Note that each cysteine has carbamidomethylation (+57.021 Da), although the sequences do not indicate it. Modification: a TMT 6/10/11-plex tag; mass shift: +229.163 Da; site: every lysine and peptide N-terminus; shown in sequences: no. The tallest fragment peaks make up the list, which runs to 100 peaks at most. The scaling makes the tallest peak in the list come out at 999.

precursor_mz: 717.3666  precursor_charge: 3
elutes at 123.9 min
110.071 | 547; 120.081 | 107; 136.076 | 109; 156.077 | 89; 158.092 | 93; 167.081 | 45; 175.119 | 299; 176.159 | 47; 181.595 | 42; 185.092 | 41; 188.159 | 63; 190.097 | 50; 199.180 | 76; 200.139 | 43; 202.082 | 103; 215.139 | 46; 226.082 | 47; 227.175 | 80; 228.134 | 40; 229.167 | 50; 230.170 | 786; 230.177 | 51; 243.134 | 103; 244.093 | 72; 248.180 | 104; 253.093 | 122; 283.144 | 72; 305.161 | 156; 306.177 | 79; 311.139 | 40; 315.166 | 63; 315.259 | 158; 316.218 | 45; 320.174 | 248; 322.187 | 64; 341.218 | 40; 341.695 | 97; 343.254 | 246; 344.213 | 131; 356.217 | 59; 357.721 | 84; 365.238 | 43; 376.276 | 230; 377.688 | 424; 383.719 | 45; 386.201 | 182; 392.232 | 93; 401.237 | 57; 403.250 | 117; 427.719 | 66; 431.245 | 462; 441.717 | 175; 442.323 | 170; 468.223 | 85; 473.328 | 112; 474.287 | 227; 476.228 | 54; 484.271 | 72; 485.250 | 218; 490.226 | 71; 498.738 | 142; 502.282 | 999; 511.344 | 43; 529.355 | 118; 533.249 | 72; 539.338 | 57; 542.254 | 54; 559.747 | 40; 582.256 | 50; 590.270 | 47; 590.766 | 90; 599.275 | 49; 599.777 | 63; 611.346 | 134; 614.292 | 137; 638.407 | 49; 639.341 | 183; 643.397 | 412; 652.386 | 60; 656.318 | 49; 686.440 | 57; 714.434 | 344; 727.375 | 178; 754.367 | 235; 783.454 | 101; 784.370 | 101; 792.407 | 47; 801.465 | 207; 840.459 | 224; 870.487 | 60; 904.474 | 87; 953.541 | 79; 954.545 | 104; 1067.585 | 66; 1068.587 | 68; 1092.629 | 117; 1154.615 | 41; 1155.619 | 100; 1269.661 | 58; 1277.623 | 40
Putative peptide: NSAHDQNSNLLIEYFR, 99%
Modifications: only the fixed ones; Chemical formula: C91[13C]4H145N26[15N]O30; Precursor mass error: +1.1 ppm; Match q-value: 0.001; Source protein: Protein-glutamine gamma-glutamyltransferase 2 (TGM2, A0A0B8RZZ6); Position in protein: 302-317; Organism: Sus scrofa; Stretches of unproven order: none
Identified fragments: {"y1": 175.12, "y2": 322.19, "y3": 485.25, "y4": 614.29, "y5": 727.38, "y6": 840.46, "y7": 953.54, "y8": 1067.59, "y9": 1154.62, "b1": 344.21, "b2": 431.25, "b3": 502.28, "b4": 639.34, "b4^2+": 320.17, "b5": 754.37, "b5^2+": 377.69, "b6^2+": 441.72, "b7^2+": 498.74, "b8^2+": 542.25, "b9^2+": 599.28, "y1-NH3": 158.09, "y2-NH3": 305.16, "y3-NH3": 468.22, "b3-H2O": 484.27, "b7-NH3^2+": 490.23, "b8-H2O^2+": 533.25, "b9-H2O^2+": 590.27, "b9-NH3^2+": 590.77, "a1": 316.22, "a2": 403.25, "a3": 474.29, "a4": 611.35, "internal LL-CO": 199.18, "internal NL-CO": 200.14, "internal NS": 202.08, "internal IE-CO": 215.14, "internal LL": 227.18, "internal NL": 228.13, "internal IE": 243.13, "internal DQ": 244.09, "internal HD": 253.09, "internal YF-CO": 283.14, "internal YF": 311.14, "internal SNL": 315.17, "internal NLL": 341.22, "internal LIE": 356.22, "immonium H": 110.07, "immonium F": 120.08, "immonium Y": 136.08, "whole tag": 230.17, "b9^2+ M+1": 599.78, "y8 M+1": 1068.59}

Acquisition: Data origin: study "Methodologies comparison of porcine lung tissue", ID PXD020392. Derived from Sus scrofa domesticus. Sample details: material: lung tissue; tmt mix: control and hydrogen sulfide inhalation lung samples; fraction: fraction 4. The protease used was trypsin. The instrument was Orbitrap Fusion Lumos, and the fragmentation method was HCD.